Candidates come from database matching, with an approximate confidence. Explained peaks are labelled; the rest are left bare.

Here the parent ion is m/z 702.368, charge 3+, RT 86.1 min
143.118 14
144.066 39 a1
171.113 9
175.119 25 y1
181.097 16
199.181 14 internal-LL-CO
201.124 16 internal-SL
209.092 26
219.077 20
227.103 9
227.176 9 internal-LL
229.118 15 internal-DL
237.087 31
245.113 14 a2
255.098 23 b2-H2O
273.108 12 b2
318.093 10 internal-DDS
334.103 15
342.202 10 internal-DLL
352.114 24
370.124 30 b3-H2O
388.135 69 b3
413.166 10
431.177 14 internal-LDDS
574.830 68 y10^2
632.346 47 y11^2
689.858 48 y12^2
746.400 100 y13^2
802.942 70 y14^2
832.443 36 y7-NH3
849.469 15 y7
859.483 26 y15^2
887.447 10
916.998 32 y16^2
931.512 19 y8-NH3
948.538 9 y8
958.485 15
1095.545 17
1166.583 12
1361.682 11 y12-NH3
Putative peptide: [+42.0106]-ETDLLLDDSLVSIFGNRR
Certainty: 99%
Close rivals: n/a
Modifications: acetylation on the N-terminus
Monoisotopic mass: 2104.0800 Da
Matched intensity: 77%
Bonds covered: 10 of 17
From protein: Peroxiredoxin-5, mitochondrial (PRDX5, P30044)
Position in protein: 160-177
Residues the ladder does not order: E1-T2, S9-L10, S12-R17

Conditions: Origin (species): Homo sapiens. Sample conditions: clinical group: histologically normal; time: fetal; material: ovary; extract: SDS-PAGE gel protein fractionation; method: gel fractionation, LTQ Orbitrap Velos; fraction: 23. Enzymatic digestion was performed using trypsin. Fragmentation method: HCD.